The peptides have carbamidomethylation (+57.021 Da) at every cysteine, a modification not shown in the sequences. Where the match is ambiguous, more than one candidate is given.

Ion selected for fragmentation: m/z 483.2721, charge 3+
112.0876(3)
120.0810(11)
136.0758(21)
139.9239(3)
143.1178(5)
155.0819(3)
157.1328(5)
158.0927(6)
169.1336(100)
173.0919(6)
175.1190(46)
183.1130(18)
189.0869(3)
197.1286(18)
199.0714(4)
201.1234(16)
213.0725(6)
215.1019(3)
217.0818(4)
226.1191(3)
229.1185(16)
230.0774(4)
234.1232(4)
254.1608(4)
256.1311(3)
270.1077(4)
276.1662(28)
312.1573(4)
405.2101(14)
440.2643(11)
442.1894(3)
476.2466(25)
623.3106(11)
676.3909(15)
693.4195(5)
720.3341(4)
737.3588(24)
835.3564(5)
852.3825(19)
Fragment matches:
175.1190,y1 +R
440.2643,y4 +PPA
693.4195,y6 +PR
197.1286,b2 +PV
312.1573,b3 +D
158.0927,y1-NH3
676.3909,y6-NH3
169.1336,a2
155.0819,internal TA-H2O
173.0919,internal TA
189.0869,internal DT-CO
199.0714,internal DT-H2O
215.1019,internal VD
217.0818,internal DT
254.1608,internal PR
112.0876,immonium R-NH3
Top hit: PVDTATAVPRPPAR [90%]
Chemical formula: C63H106N20O19 | Mass error: +0.1 ppm | Matched intensity: 48% | Bond coverage: 5 of 13 | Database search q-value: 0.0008 | Neutral mass: 1446.794 Da

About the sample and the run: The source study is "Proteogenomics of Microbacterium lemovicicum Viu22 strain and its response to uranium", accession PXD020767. Material from Microbacterium sp. LEw-1055 was analysed. Experimental condition: strain: Viu22. Protein cleavage by trypsin. The instrument was Q Exactive HF.